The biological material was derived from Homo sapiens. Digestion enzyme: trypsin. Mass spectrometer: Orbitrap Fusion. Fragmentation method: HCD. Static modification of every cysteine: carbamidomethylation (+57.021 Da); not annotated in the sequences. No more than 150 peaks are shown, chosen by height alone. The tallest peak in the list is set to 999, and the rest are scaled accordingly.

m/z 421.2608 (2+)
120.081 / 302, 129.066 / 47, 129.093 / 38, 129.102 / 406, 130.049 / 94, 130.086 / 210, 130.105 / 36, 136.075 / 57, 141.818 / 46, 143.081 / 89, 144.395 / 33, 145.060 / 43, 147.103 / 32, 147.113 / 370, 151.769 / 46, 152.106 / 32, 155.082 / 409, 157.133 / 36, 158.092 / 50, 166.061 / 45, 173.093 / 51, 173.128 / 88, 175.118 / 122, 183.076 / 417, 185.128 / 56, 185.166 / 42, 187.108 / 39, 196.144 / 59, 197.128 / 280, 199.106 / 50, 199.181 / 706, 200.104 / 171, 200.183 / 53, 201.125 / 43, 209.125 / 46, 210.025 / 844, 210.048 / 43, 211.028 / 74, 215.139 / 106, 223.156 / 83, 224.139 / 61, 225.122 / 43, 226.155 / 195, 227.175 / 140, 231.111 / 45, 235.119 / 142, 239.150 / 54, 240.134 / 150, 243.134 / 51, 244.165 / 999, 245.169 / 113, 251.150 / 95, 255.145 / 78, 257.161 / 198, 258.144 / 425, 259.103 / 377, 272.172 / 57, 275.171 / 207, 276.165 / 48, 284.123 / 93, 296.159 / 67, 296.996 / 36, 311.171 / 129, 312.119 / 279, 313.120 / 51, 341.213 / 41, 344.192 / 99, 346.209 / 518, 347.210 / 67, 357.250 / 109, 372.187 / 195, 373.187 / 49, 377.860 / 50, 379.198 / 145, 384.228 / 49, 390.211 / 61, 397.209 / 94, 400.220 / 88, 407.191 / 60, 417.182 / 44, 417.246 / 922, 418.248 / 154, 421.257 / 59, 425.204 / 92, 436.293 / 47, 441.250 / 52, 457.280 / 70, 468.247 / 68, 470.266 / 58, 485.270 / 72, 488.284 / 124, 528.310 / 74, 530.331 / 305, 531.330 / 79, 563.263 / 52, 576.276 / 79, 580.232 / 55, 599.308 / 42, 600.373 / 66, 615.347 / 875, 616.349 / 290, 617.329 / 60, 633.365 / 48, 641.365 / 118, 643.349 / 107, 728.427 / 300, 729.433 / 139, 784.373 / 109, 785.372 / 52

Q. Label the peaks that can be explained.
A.
- 129.102: y1-H2O
- 130.086: y1-NH3
- 130.105: y1-H2O M+1
- 147.113: y1
- 199.181: a2
- 200.183: a2 M+1
- 226.155: y2-H2O
- 227.175: b2
- 240.134: int(LSG-H2O)
- 244.165: y2
- 245.169: y2 M+1
- 258.144: int(LSG)
- 259.103: int(SGN)
- 357.250: y3
- 372.187: int(LSGN)
- 373.187: int(LSGN) M+1
- 421.257: parent++
- 457.280: a5
- 468.247: b5-NH3
- 485.270: b5
- 528.310: y5
- 615.347: y6
- 616.349: y6 M+1
- 728.427: y7
- 729.433: y7 M+1

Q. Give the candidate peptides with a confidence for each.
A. ILSGNLPK
Probability: 0.99

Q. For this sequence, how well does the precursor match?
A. The expected m/z is 421.2607, making the error +0.2 ppm.

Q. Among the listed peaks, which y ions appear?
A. y1, y2, y3, y5, y6 and y7.

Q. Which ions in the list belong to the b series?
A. b2 and b5.